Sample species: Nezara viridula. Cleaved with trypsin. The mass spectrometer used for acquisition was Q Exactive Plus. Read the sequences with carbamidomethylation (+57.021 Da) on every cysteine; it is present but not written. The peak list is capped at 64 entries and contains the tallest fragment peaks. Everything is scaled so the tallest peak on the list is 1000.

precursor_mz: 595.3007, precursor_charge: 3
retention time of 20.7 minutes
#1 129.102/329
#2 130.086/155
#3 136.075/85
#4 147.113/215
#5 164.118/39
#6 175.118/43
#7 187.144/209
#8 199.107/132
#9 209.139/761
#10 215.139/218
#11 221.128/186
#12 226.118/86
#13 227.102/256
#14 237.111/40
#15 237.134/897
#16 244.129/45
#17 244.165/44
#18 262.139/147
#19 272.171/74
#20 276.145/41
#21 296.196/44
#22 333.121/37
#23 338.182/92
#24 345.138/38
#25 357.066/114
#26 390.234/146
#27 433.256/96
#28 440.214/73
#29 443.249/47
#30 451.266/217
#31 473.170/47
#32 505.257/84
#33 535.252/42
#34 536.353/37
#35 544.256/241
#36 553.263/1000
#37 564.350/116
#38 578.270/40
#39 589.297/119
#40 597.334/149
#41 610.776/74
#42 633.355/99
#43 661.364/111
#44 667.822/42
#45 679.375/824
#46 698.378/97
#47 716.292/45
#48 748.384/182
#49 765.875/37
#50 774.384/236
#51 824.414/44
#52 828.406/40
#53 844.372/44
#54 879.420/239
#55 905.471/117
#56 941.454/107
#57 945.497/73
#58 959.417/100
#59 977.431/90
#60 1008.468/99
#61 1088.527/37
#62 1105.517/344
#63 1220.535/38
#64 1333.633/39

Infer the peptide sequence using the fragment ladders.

Precursor m/z 595.3007 at 3+ works out to 1782.880 Da neutral mass.

y ladder from the C-terminus, baseline water + proton = 19.018:
y1 147.113: +128.095 = K
y2 262.139: +115.026 = D
y3 390.234: +128.095 = K
y4 505.257: +115.023 = D
y5 633.355: +128.098 = K
y6 748.384: +115.029 = D
y7 879.420: +131.036 = M
y8 1008.468: +129.048 = E
y9 1105.517: +97.049 = P
y10 1220.535: +115.018 = D
y11 1333.633: +113.098 = L/I
From the final y ion to the whole peptide (MH+): 450.25 = a stretch that the mass alone does not identify

The b ladder begins at 1.007 (a proton) and is read from the N-terminus:
b2 237.134: +236.127 = a gap (could be H + V, in either order)
b3 338.182: +101.048 = T
b4 451.266: +113.084 = L/I
b5 564.350: +113.084 = L/I
b6 679.375: +115.025 = D
b8 905.471: +226.096 = a gap (could be E + P, in either order)

From these steps alone: [236.127]TLLDPEMDKDKDK. Each L may be isoleucine.

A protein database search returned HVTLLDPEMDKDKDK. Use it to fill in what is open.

The gap of 236.127 is HV, calculated 236.127.
The peptide's calculated mass is 1782.882 Da.

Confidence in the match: 99%
Peak labels: 129.102 (y1-H2O), 130.086 (y1-NH3), 147.113 (y1), 187.144 (int TL-CO), 199.107 (int PE-CO), 209.139 (a2), 215.139 (int TL), 227.102 (int PE), 237.134 (b2), 244.129 (y2-H2O), 262.139 (y2), 338.182 (b3), 390.234 (y3), 433.256 (b4-H2O), 440.214 (y7++), 443.249 (int TLLD), 451.266 (b4), 473.170 (int DPEM), 505.257 (y4), 536.353 (a5), 544.256 (y9-H2O++), 553.263 (y9++), 564.350 (b5), 589.297 (p-H2O+++), 610.776 (y10++), 633.355 (y5), 661.364 (b6-H2O), 679.375 (b6), 716.292 (int PEMDKD), 748.384 (y6), 765.875 (y13-NH3++), 774.384 (y13++), 879.420 (y7), 905.471 (b8), 1008.468 (y8), 1105.517 (y9), 1220.535 (y10), 1333.633 (y11)